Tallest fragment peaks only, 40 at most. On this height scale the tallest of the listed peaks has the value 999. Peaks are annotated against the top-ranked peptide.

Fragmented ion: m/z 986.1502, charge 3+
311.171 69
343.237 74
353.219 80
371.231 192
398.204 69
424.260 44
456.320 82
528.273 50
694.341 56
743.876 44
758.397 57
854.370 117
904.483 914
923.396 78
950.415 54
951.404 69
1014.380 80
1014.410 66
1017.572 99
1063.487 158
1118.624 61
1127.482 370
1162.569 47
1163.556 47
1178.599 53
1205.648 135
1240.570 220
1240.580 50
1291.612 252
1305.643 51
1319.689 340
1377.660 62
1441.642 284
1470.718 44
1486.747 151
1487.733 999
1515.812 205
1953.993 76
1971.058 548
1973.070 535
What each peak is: 694.341 = y6, 904.483 = y8, 1017.572 = y9, 1118.624 = y10, 1205.648 = y11, 1319.689 = y12, 1515.812 = y14, 854.370 = b7, 1014.410 = b8, 1127.482 = b9, 1240.570 = b10, 1441.642 = b12, 1063.487 = b9-64, 311.171 = internal NPV, 398.204 = internal SNPV
Best candidate: HC[Carbamidomethyl]PQAM[Oxidation]IC[Carbamidomethyl]IISNPVNSTIPITSEVMK
Confidence: fairly high
Competing matches: none close
Modifications: carbamidomethylation on C2, oxidation on M6 and carbamidomethylation on C8; Elemental formula: C125H210N34O40S4; Precursor error: -1.3 ppm; Explained intensity: 45%; Protein match: Malate dehydrogenase (mdh2, Q7T334); Protein positions: 130-155; Protein's organism: Danio rerio; Order not fixed by the main ion series: H1-I7, S11-N12, P13-V14, P19-I20, T21-K26

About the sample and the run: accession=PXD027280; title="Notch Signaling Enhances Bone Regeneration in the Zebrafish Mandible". organism=Danio rerio. The study asks how Notch signaling affects bone regeneration after mandibular injury in zebrafish, using pharmacological Notch inhibition and conditional transgenic Notch stimulation. Proteomics of the regenerating mandible tissue was used to examine how Notch shapes the metabolic landscape of the callus. Homogenized mandible tissue protein (200 µg) digested by FASP with LysC and trypsin, C18 desalted; nanoUPLC 180 min reversed-phase gradient on Q Exactive HF, positive ESI, Top15 data-dependent HCD. Sample details: material: regenerating mandible tissue. The proteins had been digested by trypsin. The mass spectrometer was Q Exactive HF. Fragment peaks have been charge-reduced to 1+ wherever their charge could be determined.